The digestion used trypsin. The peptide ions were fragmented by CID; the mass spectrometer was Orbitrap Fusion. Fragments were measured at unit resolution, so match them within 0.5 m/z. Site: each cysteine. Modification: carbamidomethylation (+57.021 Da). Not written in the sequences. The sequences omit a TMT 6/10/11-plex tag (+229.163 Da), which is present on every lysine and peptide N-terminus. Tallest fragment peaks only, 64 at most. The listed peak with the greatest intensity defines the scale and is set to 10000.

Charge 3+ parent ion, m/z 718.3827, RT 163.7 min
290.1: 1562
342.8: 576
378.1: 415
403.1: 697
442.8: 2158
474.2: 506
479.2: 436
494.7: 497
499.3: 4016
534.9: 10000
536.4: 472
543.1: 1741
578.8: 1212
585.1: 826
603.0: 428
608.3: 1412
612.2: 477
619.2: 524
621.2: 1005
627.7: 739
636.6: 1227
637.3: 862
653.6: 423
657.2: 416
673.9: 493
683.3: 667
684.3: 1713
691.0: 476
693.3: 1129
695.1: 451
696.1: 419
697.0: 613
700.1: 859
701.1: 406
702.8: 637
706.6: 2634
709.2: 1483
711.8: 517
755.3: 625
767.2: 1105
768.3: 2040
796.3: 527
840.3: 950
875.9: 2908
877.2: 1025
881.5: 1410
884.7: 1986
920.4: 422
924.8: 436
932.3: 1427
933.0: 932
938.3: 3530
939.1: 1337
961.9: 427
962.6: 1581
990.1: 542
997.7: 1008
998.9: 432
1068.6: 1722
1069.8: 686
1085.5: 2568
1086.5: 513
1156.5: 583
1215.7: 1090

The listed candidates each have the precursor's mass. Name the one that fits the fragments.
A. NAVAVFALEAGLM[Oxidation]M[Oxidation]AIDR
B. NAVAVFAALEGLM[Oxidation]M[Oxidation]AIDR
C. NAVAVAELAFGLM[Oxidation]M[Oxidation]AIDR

C
Looking at matched b and y ions, we get 10 for A, 11 for B and 19 for C.

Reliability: 99%
Labelled peaks:
| m/z | ion |
|---|---|
| 290.1 | y2 |
| 403.1 | y3 |
| 442.8 | b7^2 |
| 474.2 | y4 |
| 499.3 | b8^2 |
| 534.9 | b9^2 |
| 578.8 | y10^2 |
| 608.3 | b10^2 |
| 621.2 | y5 |
| 637.3 | b11^2 |
| 684.3 | b5 |
| 693.3 | b12^2 |
| 700.1 | y12^2 |
| 755.3 | b6 |
| 767.2 | b13^2 |
| 768.3 | y6 |
| 840.3 | b14^2 |
| 875.9 | b15^2 |
| 881.5 | y7 |
| 884.7 | b7 |
| 920.4 | y8-H2O |
| 932.3 | b16^2 |
| 938.3 | y8 |
| 939.1 | y8 isotope |
| 990.1 | b17^2 |
| 997.7 | b8 |
| 998.9 | b8 isotope |
| 1068.6 | b9 |
| 1069.8 | b9 isotope |
| 1085.5 | y9 |
| 1086.5 | y9 isotope |
| 1156.5 | y10 |
| 1215.7 | b10 |